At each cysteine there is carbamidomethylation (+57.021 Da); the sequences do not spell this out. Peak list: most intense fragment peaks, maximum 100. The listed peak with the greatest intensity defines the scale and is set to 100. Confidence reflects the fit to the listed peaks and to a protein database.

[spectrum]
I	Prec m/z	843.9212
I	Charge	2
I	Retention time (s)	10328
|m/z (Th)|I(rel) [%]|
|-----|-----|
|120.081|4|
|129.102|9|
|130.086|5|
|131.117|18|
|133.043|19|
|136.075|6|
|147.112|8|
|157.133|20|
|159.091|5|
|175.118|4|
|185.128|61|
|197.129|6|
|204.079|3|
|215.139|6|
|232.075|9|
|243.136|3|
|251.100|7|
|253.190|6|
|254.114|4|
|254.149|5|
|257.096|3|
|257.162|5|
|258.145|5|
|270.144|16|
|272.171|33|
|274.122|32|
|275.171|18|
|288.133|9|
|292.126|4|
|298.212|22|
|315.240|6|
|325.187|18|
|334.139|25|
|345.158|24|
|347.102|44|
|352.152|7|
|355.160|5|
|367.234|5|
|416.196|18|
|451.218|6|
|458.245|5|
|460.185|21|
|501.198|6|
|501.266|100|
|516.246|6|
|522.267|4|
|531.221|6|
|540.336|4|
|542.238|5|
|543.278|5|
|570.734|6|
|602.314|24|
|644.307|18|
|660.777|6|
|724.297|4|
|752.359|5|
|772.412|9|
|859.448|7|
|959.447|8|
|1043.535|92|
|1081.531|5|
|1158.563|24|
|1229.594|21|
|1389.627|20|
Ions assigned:
y4 501.27
y10 1043.54
b2 185.13
int(CAD) 347.10
int(LC) 274.12
int(ALC) 345.16
y11 1158.56
y5 602.31
b3 298.21
y12 1229.59
int(LCAD) 460.19
y13 1389.63
a2 157.13
imm C(cam) 133.04
int(ALCA) 416.20
y2 275.17
b6 644.31
y1-H2O 129.10
int(CA) 232.08
y7 772.41
y1 147.11
y8 859.45
int(LT) 215.14
int(LT-H2O) 197.13
y2-H2O 257.16
y1-NH3 130.09
int(PEQ) 355.16
y2-NH3 258.15
int(PSSGLT) 543.28
b4 458.25
y10++ 522.27
int(CA-CO) 204.08
Interpretation: IALCADPSSGLTPEQK (99%)
Mods: only the fixed ones; Formula: C71H119N19O26S; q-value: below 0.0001; Measured neutral mass: 1685.828 Da

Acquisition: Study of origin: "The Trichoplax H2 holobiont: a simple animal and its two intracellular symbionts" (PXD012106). The sample derives from Trichoplax sp. H2. The proteins were cleaved with trypsin. The peptide ions were fragmented by HCD; the mass spectrometer was Q Exactive.